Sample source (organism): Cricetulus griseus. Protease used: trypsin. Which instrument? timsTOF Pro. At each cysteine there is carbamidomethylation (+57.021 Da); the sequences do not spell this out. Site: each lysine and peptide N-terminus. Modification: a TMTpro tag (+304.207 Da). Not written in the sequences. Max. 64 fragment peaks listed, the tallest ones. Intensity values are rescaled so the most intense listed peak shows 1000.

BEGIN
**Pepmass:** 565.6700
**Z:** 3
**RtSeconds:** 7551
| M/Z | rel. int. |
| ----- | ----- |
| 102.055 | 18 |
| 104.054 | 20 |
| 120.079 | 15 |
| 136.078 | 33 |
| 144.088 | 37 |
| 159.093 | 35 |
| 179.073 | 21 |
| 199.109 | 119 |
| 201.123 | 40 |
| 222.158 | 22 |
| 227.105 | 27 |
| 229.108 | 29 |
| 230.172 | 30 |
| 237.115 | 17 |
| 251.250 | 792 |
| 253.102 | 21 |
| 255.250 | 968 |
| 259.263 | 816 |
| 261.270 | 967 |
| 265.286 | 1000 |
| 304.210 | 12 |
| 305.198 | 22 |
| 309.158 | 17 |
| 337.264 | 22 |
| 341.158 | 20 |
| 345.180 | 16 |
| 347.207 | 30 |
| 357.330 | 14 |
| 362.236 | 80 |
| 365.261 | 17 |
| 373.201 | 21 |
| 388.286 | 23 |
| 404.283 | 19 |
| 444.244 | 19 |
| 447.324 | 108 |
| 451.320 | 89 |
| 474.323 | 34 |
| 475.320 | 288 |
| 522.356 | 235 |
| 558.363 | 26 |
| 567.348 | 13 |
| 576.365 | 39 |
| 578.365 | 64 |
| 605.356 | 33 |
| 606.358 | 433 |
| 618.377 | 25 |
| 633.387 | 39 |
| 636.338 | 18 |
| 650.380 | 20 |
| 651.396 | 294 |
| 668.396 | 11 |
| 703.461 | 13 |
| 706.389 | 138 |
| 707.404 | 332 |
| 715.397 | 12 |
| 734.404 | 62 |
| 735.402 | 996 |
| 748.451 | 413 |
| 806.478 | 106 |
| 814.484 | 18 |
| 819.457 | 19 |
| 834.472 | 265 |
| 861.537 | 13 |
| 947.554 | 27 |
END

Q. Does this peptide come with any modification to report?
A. No reportable modification.

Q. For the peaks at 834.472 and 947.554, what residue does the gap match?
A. The spacing of 113.082 matches leucine or isoleucine (L/I), whose residue mass is 113.084.

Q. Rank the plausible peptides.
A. GLMEVLPEAK (prob. 99%)

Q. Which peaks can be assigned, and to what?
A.
  102.055 imm. E
  104.054 imm. M
  362.236 b1
  447.324 a2
  451.320 y1
  475.320 b2
  522.356 y2
  578.365 a3
  606.358 b3
  633.387 y3-H2O
  651.396 y3
  707.404 a4
  735.402 b4
  748.451 y4
  806.478 a5
  834.472 b5
  861.537 y5
  947.554 b6

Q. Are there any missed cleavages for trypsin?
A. The peptide contains none.

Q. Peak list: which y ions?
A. y1, y2, y3, y4 and y5.